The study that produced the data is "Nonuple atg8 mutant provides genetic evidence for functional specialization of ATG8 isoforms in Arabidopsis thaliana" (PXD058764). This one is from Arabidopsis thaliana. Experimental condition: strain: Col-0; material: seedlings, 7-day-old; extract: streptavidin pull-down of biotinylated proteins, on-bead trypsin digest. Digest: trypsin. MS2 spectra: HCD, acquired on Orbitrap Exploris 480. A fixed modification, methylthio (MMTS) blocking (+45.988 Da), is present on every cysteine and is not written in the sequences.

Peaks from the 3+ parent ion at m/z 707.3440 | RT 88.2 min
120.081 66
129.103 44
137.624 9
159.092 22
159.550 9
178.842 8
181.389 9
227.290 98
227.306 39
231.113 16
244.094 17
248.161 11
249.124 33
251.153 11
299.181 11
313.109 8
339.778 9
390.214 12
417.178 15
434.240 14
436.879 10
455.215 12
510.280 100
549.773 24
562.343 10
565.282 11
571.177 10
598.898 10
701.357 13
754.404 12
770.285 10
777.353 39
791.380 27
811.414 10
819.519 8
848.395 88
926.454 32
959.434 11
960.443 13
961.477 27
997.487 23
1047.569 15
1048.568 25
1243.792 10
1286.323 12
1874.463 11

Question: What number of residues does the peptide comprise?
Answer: Residue count: 19.

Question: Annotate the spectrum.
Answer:
- 510.280: b5
- 848.395: y7
- 120.081: imm F
- 129.103: y1-H2O
- 926.454: b9
- 791.380: y6
- 997.487: b10
- 159.092: imm W
- 244.094: GDA internal
- 417.178: PFGD internal
- 434.240: y3
- 960.443: y8-NH3 isotope
- 455.215: b9-NH3++
- 754.404: b7
- 959.434: y8-NH3
- 248.161: y2
- 299.181: b3
- 565.282: y4
- 811.414: b8

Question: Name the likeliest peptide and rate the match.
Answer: RAAPNPFGDAFQGPEMWTK
Confidence: 90%

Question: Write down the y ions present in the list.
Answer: y2, y3, y4, y6 and y7.

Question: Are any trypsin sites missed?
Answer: 1; cleavage was missed after R1.

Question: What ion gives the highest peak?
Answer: You are looking at b5 at m/z 510.280, which corresponds to the first 5 residues (RAAPN), charge 1+.